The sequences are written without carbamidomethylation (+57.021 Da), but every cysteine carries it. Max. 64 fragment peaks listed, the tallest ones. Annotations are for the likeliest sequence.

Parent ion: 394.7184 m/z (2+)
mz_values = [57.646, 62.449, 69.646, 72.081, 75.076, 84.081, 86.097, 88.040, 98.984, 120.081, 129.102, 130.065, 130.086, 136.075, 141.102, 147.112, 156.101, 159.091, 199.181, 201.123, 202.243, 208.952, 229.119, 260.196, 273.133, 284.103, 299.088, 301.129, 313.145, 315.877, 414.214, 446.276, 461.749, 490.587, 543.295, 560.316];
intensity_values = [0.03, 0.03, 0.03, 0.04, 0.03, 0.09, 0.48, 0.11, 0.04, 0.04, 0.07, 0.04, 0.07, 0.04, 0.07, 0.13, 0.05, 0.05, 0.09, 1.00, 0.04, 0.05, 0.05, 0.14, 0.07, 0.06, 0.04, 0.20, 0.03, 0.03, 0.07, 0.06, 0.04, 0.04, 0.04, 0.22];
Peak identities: Imm-K-NH3 84.08, Imm-L/I 86.10, y1-H2O 129.10, y1-NH3 130.09, y1 147.11, Imm-W 159.09, y2 260.20, y3 446.28
Interpretation: EAAAWIK (prob. 0.90)
Elemental formula: C37H57N9O10 | Theoretical neutral mass: 787.4228 Da | Precursor mass error: -0.7 ppm | Matched intensity: 30% | Cleavages seen: 3 of 6 | Protein's organism: Bacillus atrophaeus | Observed mass: 787.422 Da

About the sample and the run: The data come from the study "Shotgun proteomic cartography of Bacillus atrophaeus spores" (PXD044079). Derived from Bacillus atrophaeus ATCC 9372. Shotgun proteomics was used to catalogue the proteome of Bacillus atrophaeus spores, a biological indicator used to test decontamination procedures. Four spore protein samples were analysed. Conditions of this sample: strain: ATCC 9372; material: spores; extract: SDS-PAGE single band, trypsin digest. The peptides come from proteins digested with trypsin. MS/MS acquired on Q Exactive HF.